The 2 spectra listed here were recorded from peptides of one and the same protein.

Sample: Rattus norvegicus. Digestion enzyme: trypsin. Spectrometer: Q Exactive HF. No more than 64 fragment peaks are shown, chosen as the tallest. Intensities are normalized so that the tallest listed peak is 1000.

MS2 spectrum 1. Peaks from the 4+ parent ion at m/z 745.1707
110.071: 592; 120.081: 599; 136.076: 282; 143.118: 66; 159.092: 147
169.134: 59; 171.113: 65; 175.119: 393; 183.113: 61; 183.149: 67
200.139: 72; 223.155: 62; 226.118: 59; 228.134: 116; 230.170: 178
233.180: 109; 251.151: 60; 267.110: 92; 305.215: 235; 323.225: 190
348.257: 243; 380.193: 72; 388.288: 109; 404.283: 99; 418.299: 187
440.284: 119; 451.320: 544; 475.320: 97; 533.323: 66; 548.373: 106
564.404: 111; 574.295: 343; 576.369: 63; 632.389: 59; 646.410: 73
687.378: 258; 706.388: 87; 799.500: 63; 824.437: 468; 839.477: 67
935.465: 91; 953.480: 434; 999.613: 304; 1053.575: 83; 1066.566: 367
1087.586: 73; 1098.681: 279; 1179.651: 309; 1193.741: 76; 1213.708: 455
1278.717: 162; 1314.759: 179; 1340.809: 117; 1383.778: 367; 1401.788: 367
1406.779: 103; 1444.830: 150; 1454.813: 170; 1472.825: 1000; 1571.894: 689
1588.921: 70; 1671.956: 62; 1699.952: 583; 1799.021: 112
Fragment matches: 110.071 -> imm H | 120.081 -> imm F | 143.118 -> internal-AV-CO | 171.113 -> internal-AV | 175.119 -> y1 | 200.139 -> internal-VQ-CO | 223.155 -> internal-HI-CO | 228.134 -> internal-VQ | 251.151 -> internal-HI | 267.110 -> internal-EH | 305.215 -> tag ion | 380.193 -> internal-IEH | 440.284 -> internal-VQVL | 574.295 -> y5 | 687.378 -> y6 | 824.437 -> y7 | 935.465 -> y8-H2O | 953.480 -> y8 | 999.613 -> b3 | 1066.566 -> y9 | 1098.681 -> b4 | 1179.651 -> y10 | 1213.708 -> b5 | 1278.717 -> y11 | 1314.759 -> b6 | 1383.778 -> b7-H2O | 1401.788 -> b7 | 1406.779 -> y12 | 1444.830 -> a8 | 1454.813 -> b8-H2O | 1472.825 -> b8 | 1571.894 -> b9 | 1671.956 -> a10 | 1699.952 -> b10 | 1799.021 -> b11
Peptide call: (tmtpro)-K(tmtpro)FDVN(deam)TSAVQVLIEHIGNLDR (confidence 98%)

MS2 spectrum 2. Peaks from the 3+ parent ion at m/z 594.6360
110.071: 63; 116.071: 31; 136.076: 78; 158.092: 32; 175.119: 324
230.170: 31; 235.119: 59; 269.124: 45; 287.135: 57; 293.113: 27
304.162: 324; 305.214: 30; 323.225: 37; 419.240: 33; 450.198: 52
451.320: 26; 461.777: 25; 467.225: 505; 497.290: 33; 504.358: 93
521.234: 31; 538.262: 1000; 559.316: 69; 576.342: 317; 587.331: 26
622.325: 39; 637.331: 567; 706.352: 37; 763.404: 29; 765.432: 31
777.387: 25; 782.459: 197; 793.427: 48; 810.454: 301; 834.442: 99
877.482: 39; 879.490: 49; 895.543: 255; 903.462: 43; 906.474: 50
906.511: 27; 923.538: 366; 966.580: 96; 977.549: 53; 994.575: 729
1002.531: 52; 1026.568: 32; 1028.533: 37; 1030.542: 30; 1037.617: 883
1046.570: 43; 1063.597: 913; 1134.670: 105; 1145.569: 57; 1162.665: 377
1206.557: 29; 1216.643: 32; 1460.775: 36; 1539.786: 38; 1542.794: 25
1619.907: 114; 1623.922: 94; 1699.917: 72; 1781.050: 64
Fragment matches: 110.071 -> imm H | 136.076 -> imm Y | 158.092 -> y1-NH3 | 175.119 -> y1 | 235.119 -> internal-PH | 287.135 -> y2-NH3 | 293.113 -> internal-YE | 304.162 -> y2 | 305.214 -> tag ion | 419.240 -> internal-PHLA | 450.198 -> y3-NH3 | 467.225 -> y3 | 521.234 -> y4-NH3 | 538.262 -> y4 | 559.316 -> b2-NH3 | 576.342 -> b2 | 637.331 -> y5 | 782.459 -> a4 | 793.427 -> b4-NH3 | 810.454 -> b4 | 895.543 -> a5 | 906.511 -> b5-NH3 | 923.538 -> b5 | 966.580 -> a6 | 977.549 -> b6-NH3 | 994.575 -> b6 | 1145.569 -> b7 | 1206.557 -> y10
Peptide call: (tmtpro)-RDPHLAC(triox)VAYER (confidence 90%)

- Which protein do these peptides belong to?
  Clathrin heavy chain 1 (Cltc, P11442).